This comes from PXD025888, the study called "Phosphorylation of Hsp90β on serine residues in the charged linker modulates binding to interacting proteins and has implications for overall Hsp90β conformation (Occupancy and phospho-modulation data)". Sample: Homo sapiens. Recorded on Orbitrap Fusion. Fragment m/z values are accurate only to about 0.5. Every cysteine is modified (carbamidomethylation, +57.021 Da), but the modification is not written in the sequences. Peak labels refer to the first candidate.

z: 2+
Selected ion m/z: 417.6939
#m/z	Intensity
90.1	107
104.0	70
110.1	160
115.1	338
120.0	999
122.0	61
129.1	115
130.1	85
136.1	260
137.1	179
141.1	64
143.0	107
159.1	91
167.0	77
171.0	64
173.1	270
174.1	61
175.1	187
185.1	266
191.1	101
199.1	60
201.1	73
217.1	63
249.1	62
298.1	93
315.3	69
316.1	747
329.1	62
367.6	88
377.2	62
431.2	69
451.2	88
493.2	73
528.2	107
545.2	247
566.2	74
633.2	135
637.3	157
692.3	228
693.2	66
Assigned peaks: y1 (185.1), y2 (316.1), y3 (431.2), y4 (545.2), y5 (692.3), b2 (143.0), y1-H2O (167.0), y2-H2O (298.1), y4-NH3 (528.2), b6-NH3 (633.2), a2 (115.1), immonium M (104.0), immonium F (120.0), y5 isotope (693.2)
Likeliest peptide: AAFNDMR[+10.0083]
Est. probability: 0.99
Mods: a heavy SILAC label on R7 | Chemical formula: C28[13C]6H53N7[15N]4O11S | Calculated monoisotopic mass: 833.3729 Da | Backbone bonds with an ion: 5 of 6 | Protein match: Structural maintenance of chromosomes protein 6 (SMC6, Q96SB8) | Residues: 979-985 | Organism: Homo sapiens